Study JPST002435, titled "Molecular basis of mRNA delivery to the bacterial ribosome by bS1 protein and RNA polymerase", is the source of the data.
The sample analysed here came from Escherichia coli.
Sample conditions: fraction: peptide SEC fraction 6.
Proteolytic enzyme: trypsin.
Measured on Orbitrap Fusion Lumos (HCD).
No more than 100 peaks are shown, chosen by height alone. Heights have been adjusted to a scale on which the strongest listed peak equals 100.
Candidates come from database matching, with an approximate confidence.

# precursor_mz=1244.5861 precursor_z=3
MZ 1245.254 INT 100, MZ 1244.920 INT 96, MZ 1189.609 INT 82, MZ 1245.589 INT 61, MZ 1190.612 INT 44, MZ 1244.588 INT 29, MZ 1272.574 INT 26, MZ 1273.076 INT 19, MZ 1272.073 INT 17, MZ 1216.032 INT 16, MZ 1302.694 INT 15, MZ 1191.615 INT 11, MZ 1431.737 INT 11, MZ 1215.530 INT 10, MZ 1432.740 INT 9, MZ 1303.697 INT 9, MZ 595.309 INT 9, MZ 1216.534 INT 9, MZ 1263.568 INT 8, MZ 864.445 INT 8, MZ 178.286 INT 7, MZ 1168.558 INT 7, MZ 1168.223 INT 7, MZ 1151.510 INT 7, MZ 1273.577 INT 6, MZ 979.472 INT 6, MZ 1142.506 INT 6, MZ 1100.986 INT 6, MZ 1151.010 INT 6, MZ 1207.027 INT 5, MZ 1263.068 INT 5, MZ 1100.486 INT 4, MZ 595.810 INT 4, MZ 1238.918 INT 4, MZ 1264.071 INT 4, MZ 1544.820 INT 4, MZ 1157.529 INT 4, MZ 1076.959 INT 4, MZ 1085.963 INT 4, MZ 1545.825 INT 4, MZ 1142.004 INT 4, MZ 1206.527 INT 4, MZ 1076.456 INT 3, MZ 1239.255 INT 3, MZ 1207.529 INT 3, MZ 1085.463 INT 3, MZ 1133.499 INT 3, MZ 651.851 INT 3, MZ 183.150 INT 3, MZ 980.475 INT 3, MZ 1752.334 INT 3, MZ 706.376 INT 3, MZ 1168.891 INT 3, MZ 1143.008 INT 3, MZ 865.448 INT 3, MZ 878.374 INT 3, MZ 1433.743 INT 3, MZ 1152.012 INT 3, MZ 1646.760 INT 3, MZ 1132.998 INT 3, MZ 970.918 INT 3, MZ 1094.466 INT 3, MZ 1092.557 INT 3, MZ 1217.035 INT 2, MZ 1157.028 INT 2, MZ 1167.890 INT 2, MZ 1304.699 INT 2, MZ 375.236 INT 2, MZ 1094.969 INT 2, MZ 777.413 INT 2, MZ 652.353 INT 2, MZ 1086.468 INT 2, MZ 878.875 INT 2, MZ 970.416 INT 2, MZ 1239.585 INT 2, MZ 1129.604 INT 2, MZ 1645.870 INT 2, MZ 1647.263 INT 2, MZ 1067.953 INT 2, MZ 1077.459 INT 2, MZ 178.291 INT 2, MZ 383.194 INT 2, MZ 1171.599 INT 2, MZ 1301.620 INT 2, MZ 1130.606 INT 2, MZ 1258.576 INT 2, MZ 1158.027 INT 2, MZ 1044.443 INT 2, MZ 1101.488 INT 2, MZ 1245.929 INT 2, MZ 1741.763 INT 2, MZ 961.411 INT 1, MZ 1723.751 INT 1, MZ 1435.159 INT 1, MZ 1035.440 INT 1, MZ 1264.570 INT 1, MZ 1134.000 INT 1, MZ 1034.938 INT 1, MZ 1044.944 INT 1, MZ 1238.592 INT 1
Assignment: ETPIGDDEDSHLGDFIEDTTLELPLDSATTESLR 99%
Elemental formula: C158H247N39O65
Calculated mass: 3730.7221 Da
Bond coverage: 13 of 33
Source protein: RNA polymerase sigma factor RpoD (rpoD, P00579)
Protein positions: 508-541
Taxon: Escherichia coli
Identified fragments: 375.236 -> y3 +SLR, 706.376 -> y6 +TTE, 777.413 -> y7 +A, 864.445 -> y8 +S, 979.472 -> y9 +D, 1092.557 -> y10 +L, 1189.609 -> y11 +P, 595.309 -> y11^2, 1302.694 -> y12 +L, 651.851 -> y12^2, 1431.737 -> y13 +E, 1544.820 -> y14 +L, 1645.870 -> y15 +T, 1167.890 -> y32^3, 1741.763 -> b16, 1094.466 -> b20^2, 1151.010 -> b21^2 +L, 1215.530 -> b22^2 +E, 1272.073 -> b23^2 +L, 1171.599 -> y11-H2O, 1723.751 -> b16-H2O, 1034.938 -> b19-H2O^2, 1085.463 -> b20-H2O^2, 1142.004 -> b21-H2O^2, 1206.527 -> b22-H2O^2, 1263.068 -> b23-H2O^2, 1238.592 -> precursor-H2O^3, 1238.918 -> precursor-NH3^3, 1244.588 -> precursor^3, 383.194 -> internal PIGD, 595.810 -> y11^2 isotope, 652.353 -> y12^2 isotope, 865.448 -> y8 isotope, 980.475 -> y9 isotope, 1035.440 -> b19-H2O^2 isotope, 1085.963 -> b20-H2O^2 isotope, 1086.468 -> b20-H2O^2 2nd isotope, 1094.969 -> b20^2 isotope, 1142.506 -> b21-H2O^2 isotope, 1143.008 -> b21-H2O^2 2nd isotope, 1151.510 -> b21^2 isotope, 1152.012 -> b21^2 2nd isotope, 1168.223 -> y32^3 isotope, 1168.558 -> y32^3 2nd isotope, 1168.891 -> y32^3 3rd isotope, 1190.612 -> y11 isotope, 1191.615 -> y11 2nd isotope, 1207.027 -> b22-H2O^2 isotope, 1207.529 -> b22-H2O^2 2nd isotope, 1216.032 -> b22^2 isotope, 1216.534 -> b22^2 2nd isotope, 1217.035 -> b22^2 3rd isotope, 1239.255 -> precursor-NH3^3 isotope, 1239.585 -> precursor-NH3^3 2nd isotope, 1244.920 -> precursor^3 isotope, 1245.254 -> precursor^3 2nd isotope, 1245.589 -> precursor^3 3rd isotope, 1263.568 -> b23-H2O^2 isotope, 1264.071 -> b23-H2O^2 2nd isotope, 1264.570 -> b23-H2O^2 3rd isotope, 1272.574 -> b23^2 isotope, 1273.076 -> b23^2 2nd isotope, 1273.577 -> b23^2 3rd isotope, 1303.697 -> y12 isotope, 1304.699 -> y12 2nd isotope, 1432.740 -> y13 isotope, 1433.743 -> y13 2nd isotope, 1545.825 -> y14 isotope